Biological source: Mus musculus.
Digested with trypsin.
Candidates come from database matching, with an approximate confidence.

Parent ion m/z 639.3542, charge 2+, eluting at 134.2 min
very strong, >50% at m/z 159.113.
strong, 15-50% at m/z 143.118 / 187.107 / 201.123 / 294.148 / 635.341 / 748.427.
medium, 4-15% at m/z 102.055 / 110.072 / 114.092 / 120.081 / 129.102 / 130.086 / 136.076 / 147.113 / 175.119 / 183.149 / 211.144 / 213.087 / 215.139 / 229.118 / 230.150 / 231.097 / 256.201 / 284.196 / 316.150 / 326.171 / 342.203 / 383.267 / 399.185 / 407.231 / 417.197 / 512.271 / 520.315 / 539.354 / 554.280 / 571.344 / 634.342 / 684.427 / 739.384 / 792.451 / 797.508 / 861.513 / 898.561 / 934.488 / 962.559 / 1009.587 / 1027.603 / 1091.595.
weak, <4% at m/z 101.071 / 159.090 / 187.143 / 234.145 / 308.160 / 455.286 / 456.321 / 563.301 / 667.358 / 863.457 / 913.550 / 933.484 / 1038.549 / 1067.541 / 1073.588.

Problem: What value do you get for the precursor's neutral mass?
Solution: It is 1276.694 Da, since (m/z − 1.00728) × 2 gives that value.

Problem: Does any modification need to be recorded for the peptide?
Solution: Yes, as follows: oxidation on M10.

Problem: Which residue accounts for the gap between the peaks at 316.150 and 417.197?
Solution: With a residue mass of 101.048, threonine (T) matches the gap of 101.047.

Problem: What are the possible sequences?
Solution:
1. SVETLLDLIM(+15.99)K, near certain, 99%

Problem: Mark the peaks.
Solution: imm E = 102.055, y_1-H2O = 129.102, y_1-NH3 = 130.086, y_1 = 147.113, a_2 = 159.113, b_2 = 187.107, TL-CO internal = 187.143, VE-CO internal = 201.123, ET-H2O internal = 213.087, TL internal = 215.139, VE internal = 229.118, y_2-CH4SO = 230.150, ET internal = 231.097, y_2 = 294.148, b_3 = 316.150, LLD internal = 342.203, b_4-H2O = 399.185, y_3 = 407.231, b_4 = 417.197, LLDL internal = 455.286, y_4-CH4SO = 456.321, b_5-H2O = 512.271, y_4 = 520.315, y_5-CH4SO = 571.344, y_5 = 635.341, y_6-CH4SO = 684.427, y_6 = 748.427, y_7-CH4SO = 797.508, y_7 = 861.513, y_8-CH4SO = 898.561, y_8 = 962.559, y_9-CH4SO = 1027.603, y_9-H2O = 1073.588, y_9 = 1091.595